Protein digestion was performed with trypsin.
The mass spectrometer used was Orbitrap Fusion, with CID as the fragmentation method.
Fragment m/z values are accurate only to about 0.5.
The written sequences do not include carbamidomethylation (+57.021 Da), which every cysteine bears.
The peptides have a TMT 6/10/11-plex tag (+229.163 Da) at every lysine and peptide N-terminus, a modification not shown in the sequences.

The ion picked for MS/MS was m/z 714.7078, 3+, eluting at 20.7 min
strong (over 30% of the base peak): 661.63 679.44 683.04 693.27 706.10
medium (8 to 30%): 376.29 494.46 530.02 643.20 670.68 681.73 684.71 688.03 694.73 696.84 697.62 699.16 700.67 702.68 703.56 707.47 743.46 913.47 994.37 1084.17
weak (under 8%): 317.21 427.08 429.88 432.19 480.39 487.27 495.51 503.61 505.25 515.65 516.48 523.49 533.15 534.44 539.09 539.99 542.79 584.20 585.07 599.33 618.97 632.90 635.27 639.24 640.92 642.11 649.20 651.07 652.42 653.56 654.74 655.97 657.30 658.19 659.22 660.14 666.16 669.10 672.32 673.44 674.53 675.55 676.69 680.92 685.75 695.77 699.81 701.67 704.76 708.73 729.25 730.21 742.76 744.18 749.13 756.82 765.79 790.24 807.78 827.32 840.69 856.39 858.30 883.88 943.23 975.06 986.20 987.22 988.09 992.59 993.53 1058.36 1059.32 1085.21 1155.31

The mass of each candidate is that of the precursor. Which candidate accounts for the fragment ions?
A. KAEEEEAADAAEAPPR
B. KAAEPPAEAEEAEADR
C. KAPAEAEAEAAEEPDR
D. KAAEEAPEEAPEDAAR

Option D: KAAEEAPEEAPEDAAR. Series b and y, matched ions: 4 for A, 8 for B, 9 for C and 18 for D.

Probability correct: 95%
Ions assigned: 494.46 (y9++ or b5++); 530.02 (b6++); 707.47 (y13++ or b9++); 643.20 (b8++ or y12++); 913.47 (b13++); 317.21 (y3); 432.19 (y4)